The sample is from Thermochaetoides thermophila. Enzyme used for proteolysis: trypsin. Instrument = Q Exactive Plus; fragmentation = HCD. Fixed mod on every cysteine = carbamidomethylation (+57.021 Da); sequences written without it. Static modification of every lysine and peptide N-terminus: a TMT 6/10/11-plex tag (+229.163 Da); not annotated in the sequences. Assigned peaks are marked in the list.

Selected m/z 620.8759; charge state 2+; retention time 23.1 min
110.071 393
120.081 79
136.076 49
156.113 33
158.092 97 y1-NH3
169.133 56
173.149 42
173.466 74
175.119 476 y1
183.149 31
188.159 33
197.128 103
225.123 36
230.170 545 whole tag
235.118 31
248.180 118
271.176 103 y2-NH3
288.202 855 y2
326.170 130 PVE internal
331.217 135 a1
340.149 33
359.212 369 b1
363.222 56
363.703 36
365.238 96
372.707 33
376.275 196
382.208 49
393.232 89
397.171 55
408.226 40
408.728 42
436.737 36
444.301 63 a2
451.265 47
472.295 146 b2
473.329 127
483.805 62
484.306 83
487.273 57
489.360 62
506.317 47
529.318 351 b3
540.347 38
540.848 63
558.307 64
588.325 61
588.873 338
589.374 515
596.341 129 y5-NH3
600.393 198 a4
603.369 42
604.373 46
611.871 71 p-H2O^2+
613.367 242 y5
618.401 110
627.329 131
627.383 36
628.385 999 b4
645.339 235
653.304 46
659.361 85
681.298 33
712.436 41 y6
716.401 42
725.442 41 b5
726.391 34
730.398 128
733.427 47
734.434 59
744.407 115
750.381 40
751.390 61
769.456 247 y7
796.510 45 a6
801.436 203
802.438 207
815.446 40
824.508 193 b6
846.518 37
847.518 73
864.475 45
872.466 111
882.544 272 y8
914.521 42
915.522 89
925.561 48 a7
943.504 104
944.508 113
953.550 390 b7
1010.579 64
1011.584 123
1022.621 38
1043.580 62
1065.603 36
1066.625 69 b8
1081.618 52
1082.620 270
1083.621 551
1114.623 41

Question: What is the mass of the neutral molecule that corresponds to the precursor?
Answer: The value is 1239.737 Da, the product of (m/z − 1.00728) and 2.

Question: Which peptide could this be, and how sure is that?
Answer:
  EIGVPVELR, probability 0.99

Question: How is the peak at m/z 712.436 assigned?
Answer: The peak at m/z 712.436 belongs to y6, i.e. the last 6 residues (VPVELR), charge 1+.

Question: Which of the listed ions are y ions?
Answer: y1, y2, y5, y6, y7 and y8.

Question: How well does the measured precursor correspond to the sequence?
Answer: Calculated m/z: 620.8768; error: -1.4 ppm.